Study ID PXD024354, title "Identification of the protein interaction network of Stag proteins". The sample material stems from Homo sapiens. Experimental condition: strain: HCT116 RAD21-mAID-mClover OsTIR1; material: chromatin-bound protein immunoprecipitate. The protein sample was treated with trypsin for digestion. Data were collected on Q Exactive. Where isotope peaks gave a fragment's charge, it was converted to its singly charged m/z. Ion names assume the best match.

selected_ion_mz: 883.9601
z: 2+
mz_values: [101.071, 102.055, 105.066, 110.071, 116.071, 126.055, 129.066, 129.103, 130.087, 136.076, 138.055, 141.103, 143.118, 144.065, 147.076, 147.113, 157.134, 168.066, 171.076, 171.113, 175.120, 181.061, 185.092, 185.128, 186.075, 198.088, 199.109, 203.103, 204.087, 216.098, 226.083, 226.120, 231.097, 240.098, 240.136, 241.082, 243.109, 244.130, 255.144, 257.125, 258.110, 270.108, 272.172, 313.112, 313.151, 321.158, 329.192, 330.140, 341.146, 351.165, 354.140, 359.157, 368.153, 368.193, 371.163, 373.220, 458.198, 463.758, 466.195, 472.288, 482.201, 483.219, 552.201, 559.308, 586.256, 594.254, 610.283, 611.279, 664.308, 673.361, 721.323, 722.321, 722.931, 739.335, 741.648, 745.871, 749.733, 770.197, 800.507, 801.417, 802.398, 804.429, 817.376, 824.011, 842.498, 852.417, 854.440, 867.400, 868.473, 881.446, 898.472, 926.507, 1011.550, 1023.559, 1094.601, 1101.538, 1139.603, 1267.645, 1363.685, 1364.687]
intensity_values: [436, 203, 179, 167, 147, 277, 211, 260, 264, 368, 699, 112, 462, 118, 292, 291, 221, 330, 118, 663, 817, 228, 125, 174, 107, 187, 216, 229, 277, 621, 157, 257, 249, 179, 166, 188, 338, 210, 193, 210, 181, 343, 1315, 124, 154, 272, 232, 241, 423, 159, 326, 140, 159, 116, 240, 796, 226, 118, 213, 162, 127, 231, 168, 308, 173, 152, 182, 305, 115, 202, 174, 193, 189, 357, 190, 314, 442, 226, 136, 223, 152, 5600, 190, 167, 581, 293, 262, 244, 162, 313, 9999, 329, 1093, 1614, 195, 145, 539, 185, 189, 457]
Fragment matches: y1 at 175.120 | y2 at 272.172 | y3 at 373.220 | y4 at 472.288 | y6 at 673.361 | y7 at 801.417 | y8 at 898.472 | y9 at 1011.550 | y10 at 1139.603 | b2 at 171.113 | y2-17 at 255.144 | y8-17 at 881.446 | y12-18 at 1363.685 | y12-17 at 1364.687 | b3-18 at 240.136 | b4-18 at 368.193 | b5-17 at 483.219 | b6-18 at 610.283 | b6-17 at 611.279 | b7-17 at 739.335 | b8-17 at 852.417 | a2 at 143.118 | SQ-18 internal at 198.088 | TP internal at 199.109 | SQ internal at 216.098 | PQ internal at 226.120 | QN internal at 243.109 | QQ internal at 257.125 | SQN internal at 330.140 | SQNQ internal at 458.198 | immonium Q at 101.071
Possible identities: {"GLSQNQQIPQNSVTPR": "99%"}
Modified residues: none
Theoretical neutral mass: 1765.9071 Da
Backbone bonds with an ion: 10 of 15
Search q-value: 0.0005
Protein: Protein ELYS (AHCTF1, Q8WYP5)
Position in protein: 1795-1810
Order not shown by the fragments: G1-L2, S3-Q6, N11-S12